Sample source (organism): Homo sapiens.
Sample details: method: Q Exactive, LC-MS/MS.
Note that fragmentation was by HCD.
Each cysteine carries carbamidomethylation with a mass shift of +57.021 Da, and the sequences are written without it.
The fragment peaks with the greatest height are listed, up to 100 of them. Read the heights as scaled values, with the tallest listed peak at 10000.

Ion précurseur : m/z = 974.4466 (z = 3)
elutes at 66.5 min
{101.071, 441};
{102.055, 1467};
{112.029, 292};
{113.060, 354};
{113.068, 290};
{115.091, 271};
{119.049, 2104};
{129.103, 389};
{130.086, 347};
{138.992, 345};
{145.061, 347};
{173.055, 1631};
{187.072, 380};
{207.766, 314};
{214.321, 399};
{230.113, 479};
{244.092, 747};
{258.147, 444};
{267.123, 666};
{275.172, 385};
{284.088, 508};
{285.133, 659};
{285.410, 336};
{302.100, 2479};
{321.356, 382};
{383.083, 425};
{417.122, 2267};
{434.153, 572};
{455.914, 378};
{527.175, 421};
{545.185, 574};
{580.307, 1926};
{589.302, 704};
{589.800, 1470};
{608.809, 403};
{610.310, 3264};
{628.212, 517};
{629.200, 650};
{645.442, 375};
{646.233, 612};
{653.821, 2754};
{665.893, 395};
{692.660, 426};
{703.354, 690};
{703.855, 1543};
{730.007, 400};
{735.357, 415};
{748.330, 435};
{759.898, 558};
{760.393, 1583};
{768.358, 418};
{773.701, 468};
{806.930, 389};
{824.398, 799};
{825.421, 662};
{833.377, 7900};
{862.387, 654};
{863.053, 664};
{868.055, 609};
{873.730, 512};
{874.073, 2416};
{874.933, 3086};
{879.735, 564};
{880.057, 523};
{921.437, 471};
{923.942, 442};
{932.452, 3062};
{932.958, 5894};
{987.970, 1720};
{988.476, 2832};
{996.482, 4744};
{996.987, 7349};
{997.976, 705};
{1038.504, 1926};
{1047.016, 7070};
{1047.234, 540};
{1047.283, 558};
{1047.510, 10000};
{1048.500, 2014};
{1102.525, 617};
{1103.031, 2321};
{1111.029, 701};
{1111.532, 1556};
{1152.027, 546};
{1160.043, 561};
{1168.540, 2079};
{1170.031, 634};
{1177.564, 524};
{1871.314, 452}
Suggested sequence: QRDGEDQTQDTELVETRPAGDGTFQK
P(correct): 90%
Calculated mass: 2920.3435 Da | Precursor mass error: -8.7 ppm | Cleavages seen: 13 of 25 | Precursor neutral mass: 2920.318 Da | Order not shown by the fragments: Q1-R2, D3-E5, T11-E12, T16-D21, G22-F24, Q25-K26
What each peak is:
275.172 → y2
580.307 → y5
589.302 → y11²⁺
653.821 → y12²⁺
703.354 → y13²⁺
759.898 → y14²⁺
874.933 → y16²⁺
932.452 → y17²⁺
996.482 → y18²⁺
1047.016 → y19²⁺
1111.029 → y20²⁺
1168.540 → y21²⁺
879.735 → y24³⁺
129.103 → y1-H2O
130.086 → y1-NH3
258.147 → y2-NH3
923.942 → y17-NH3²⁺
987.970 → y18-NH3²⁺
1038.504 → y19-NH3²⁺
1102.525 → y20-NH3²⁺
1160.043 → y21-NH3²⁺
101.071 → a1
244.092 → int AGD
284.088 → int DGE-H2O
302.100 → int DGE
417.122 → int DGED
102.055 → imm. E
932.958 → y17²⁺ 13C
988.476 → y18-NH3²⁺ 13C
996.987 → y18²⁺ 13C
1047.510 → y19²⁺ 13C
1111.532 → y20²⁺ 13C